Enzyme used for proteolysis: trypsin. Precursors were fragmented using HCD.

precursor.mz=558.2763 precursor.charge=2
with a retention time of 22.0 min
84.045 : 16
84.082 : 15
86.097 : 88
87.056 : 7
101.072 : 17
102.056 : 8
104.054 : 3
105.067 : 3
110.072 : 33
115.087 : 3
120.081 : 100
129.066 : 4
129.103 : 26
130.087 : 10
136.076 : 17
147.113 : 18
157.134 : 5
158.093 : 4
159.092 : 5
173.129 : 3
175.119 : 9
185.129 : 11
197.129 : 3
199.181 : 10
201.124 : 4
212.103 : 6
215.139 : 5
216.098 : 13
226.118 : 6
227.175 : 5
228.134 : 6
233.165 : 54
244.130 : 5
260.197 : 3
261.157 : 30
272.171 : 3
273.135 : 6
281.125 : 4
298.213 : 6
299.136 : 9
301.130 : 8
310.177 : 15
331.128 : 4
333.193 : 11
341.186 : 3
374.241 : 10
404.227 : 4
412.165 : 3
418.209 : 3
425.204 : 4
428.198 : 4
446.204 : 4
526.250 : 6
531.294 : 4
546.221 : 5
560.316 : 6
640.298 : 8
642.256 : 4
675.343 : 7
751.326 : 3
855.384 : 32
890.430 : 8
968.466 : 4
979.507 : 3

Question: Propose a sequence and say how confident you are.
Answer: FLSQNTDYK
Assignment confidence: 99%
Other contenders: none

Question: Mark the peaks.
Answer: 84.045 immonium Q-NH3 | 84.082 immonium K-NH3 | 86.097 immonium L/I | 87.056 immonium N | 101.072 immonium Q | 120.081 immonium F | 129.103 y1-H2O | 130.087 y1-NH3 | 136.076 immonium Y | 147.113 y1 | 173.129 LS-CO internal | 201.124 LS internal | 216.098 SQ internal | 233.165 a2 | 261.157 b2 | 310.177 y2 | 425.204 y3 | 428.198 y7++ | 526.250 y4 | 640.298 y5 | 751.326 y6-NH3 | 855.384 y7 | 968.466 y8